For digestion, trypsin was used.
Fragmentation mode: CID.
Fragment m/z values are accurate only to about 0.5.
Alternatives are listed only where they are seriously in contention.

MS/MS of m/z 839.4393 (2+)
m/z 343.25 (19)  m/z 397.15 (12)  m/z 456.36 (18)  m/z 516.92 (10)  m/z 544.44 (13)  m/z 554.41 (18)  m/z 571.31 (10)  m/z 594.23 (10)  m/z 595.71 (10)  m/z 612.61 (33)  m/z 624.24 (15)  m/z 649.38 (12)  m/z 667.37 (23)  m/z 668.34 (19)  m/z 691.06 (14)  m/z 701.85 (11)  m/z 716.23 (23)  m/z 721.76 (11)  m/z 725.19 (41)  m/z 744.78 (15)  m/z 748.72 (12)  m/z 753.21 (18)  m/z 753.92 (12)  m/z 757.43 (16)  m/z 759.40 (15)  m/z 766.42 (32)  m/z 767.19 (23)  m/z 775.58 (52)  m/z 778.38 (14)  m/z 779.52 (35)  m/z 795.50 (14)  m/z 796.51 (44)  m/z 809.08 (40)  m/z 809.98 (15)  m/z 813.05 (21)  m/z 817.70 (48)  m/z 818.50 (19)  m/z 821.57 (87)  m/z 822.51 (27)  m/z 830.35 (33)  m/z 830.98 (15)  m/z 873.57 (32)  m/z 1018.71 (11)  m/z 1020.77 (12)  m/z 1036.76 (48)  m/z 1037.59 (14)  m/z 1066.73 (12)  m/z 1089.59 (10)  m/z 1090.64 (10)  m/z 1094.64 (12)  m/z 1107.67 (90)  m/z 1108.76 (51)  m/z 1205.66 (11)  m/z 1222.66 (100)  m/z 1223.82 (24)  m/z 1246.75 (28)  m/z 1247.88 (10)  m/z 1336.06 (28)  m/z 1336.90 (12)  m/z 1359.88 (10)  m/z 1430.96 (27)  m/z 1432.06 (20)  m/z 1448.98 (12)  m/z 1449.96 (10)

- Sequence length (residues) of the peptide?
  The peptide is 14 residues long.

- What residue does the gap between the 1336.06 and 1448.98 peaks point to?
  Gap: 112.92 | Match: leucine or isoleucine (L/I) | Residue mass: 113.08

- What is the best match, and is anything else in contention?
  TQILDAYNFRHATK
How sure: confident, 99%

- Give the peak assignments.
  b3	343.25
y4 or b4	456.36
b5-NH3 or y9++	554.41
b5	571.31
y5	612.61
b12++ or y12-H2O++	716.23
y12++	725.19
y6	759.40
parent-H2O++	830.35
y7	873.57
y8-H2O	1018.71
y8	1036.76
y8 13C	1037.59
b9	1066.73
y9	1107.67
y9 13C	1108.76
b10-NH3 or y10-NH3	1205.66
y10	1222.66
y10 13C	1223.82
y11	1336.06
y11 13C	1336.90
b11	1359.88
b12	1430.96
b12 13C	1432.06
y12	1448.98
y12 13C	1449.96

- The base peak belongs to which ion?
  The m/z 1222.66 peak is y10, meaning the last 10 residues (DAYNFRHATK), charge 1+.

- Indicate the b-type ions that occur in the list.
  b3, b5, b9, b11 and b12.

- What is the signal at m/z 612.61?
  That's y5 at m/z 612.61, in other words the last 5 residues (RHATK), charge 1+.

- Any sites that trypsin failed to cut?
  Missed cleavages: 1; C-terminal to R10.